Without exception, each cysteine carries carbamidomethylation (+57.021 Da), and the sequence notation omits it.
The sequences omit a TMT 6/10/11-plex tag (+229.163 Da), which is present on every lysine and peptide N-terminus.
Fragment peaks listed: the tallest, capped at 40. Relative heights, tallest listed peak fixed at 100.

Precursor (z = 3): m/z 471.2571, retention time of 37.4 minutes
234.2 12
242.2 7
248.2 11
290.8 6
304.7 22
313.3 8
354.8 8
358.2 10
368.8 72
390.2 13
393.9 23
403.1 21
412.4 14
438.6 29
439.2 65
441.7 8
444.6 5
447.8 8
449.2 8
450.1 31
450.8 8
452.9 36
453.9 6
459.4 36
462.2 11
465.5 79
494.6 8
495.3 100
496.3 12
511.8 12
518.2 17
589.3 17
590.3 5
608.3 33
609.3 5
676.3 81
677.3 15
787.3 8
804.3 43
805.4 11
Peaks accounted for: y3 = 390.2 | y4 = 518.2 | y5 = 589.3 | y6 = 676.3 | y7 = 804.3 | y8^2 = 459.4 | b1 = 358.2 | b2 = 495.3 | b2^2 = 248.2 | b3 = 608.3 | b3^2 = 304.7 | b4^2 = 368.8 | b5^2 = 412.4 | b6^2 = 447.8 | b7^2 = 511.8 | y7-NH3 = 787.3 | y7-H2O^2 = 393.9 | y7^2 or b5-H2O^2 = 403.1 | parent-H2O^3 = 465.5 | b2+i = 496.3 | b3+i = 609.3 | y6+i = 677.3 | y7+i = 805.4
Best candidate: QHIQSAQSQR
ID confidence: 99%
Mass error: -2.5 ppm | Matched intensity: 72% | Cleavages seen: 7 of 9 | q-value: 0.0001 | Measured neutral mass: 1410.749 Da

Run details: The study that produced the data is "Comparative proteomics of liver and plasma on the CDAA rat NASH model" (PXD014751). Sample from Rattus norvegicus. Sample conditions: strain: Han Wistar (RjHan:WI); time: 12 weeks on diet; diet: CDAA and CSAA animals mixed in one TMT plex. Digestion: trypsin. The fragmentation method was CID, and the measurements were made on Orbitrap Fusion Lumos. Fragment masses are of low resolution, good to about 0.5 m/z.